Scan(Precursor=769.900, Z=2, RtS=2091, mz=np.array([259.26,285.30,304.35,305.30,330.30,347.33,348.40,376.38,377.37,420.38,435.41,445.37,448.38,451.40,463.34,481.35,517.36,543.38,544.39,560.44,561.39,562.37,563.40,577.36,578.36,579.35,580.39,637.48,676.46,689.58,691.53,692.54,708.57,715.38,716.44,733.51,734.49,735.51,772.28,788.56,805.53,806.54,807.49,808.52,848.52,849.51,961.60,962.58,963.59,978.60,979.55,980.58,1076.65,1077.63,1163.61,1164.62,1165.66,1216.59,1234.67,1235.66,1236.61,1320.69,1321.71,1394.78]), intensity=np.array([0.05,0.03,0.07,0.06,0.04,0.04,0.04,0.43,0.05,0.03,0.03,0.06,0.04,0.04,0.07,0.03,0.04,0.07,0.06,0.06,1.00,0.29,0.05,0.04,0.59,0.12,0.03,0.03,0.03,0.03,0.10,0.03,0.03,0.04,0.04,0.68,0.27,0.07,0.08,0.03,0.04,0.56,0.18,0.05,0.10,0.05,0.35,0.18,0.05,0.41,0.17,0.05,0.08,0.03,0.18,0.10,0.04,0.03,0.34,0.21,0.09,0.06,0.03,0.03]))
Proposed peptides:
1. [iTRAQ8plex]-ASDLDGDLTATR: 0.99
PTMs: an iTRAQ 8-plex tag on the N-terminus; Formula: C56[13C]7H107N18[15N]O25; Explained intensity: 79%; Bond coverage: 9 of 11; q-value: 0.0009; Measured neutral mass: 1537.785 Da
Annotated peaks: y5 at 561.39, y7 at 733.51, b3 at 578.36, b5 at 806.54, b1 at 376.38, b7 at 978.60, y9 at 961.60, y5 M+1 at 562.37, y7 M+1 at 734.49, y9 M+1 at 962.58, y11 at 1163.61, b5 M+1 at 807.49, b7 M+1 at 979.55, b3 M+1 at 579.35, y11 M+1 at 1164.62, y8 at 848.52, b4 at 691.53, y10 at 1076.65, b2 at 463.34, y5-H2O at 543.38, b3-H2O at 560.44, b2-H2O at 445.37, b1 M+1 at 377.37, y2-NH3 at 259.26, y8 M+1 at 849.51, y4 at 448.38, y3-NH3 at 330.30, y7-H2O at 715.38, a1 at 348.40, y3 at 347.33, y9(2+) at 481.35, y6 at 676.46, y10 M+1 at 1077.63, b5-H2O at 788.56, a2 at 435.41, b4 M+1 at 692.54

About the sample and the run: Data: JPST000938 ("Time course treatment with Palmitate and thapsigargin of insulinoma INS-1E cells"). The sample comes from Rattus rattus. Experimental condition: material: INS-1E insulinoma cells; strain: INS-1E. The protein sample was treated with trypsin for digestion. Fragment spectra were generated by CID and measured on LTQ Orbitrap Velos. Fragment masses are of low resolution, good to about 0.5 m/z.